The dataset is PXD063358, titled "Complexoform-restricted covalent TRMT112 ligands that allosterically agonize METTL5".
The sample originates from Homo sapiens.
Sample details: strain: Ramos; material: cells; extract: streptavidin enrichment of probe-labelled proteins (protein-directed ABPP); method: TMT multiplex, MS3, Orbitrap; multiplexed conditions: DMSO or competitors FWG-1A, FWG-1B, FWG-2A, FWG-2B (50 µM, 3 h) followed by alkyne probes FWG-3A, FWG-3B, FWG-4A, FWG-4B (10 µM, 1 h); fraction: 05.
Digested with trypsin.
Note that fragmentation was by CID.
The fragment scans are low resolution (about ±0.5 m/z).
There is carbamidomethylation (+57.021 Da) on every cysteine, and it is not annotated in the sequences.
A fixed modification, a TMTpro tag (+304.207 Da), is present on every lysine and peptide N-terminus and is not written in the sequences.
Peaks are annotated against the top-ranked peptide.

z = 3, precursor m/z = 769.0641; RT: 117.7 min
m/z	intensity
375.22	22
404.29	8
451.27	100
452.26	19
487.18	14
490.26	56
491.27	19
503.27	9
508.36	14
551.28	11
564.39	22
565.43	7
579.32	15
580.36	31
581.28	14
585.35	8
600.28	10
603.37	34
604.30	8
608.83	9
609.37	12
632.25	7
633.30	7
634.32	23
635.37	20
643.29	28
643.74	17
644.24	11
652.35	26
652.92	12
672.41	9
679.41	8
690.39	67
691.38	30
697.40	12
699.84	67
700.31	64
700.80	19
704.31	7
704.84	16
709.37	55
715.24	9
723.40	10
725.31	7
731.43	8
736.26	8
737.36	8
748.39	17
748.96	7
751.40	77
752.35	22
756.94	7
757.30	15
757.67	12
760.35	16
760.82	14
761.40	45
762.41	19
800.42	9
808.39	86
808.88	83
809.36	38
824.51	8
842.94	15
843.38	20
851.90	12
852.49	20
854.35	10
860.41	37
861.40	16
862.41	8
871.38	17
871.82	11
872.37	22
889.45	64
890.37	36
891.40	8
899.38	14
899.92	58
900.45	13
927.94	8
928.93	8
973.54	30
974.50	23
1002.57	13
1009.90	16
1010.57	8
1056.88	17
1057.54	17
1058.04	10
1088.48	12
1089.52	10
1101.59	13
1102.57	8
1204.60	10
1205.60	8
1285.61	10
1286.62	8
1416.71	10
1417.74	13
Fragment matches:
y_3: 375.22
b_1: 404.29
y_4: 490.26
y_5-H2O: 585.35
y_5: 603.37
y_5 M+1: 604.30
b_3: 634.32
b_9-H2O++: 643.29
b_9++: 652.35
y_6-H2O: 672.41
y_6: 690.39
y_6 M+1: 691.38
b_10-H2O++: 699.84
y_13++: 723.40
b_4: 731.43
y_7: 761.40
y_7 M+1: 762.41
b_12++: 808.39
b_13-H2O++: 842.94
b_13++: 851.90
b_5: 860.41
b_5 M+1: 861.40
y_8: 889.45
y_8 M+1: 890.37
b_6: 973.54
b_6 M+1: 974.50
y_9: 1002.57
b_7: 1101.59
b_7 M+1: 1102.57
y_11: 1204.60
y_11 M+1: 1205.60
b_9-H2O: 1285.61
b_10: 1416.71
Rank 1: VDDPELQDSIQASLDSIR - 0.99
Mods: only the fixed ones
Elemental formula: C91[13C]7H162N24[15N]2O37
Precursor mass error: -2.8 ppm
Explained intensity: 41%
Backbone bonds with an ion: 13 of 17
Protein's organism: Homo sapiens
Measured neutral mass: 2304.170 Da
Residues the ladder does not order: D8-S9, S16-R18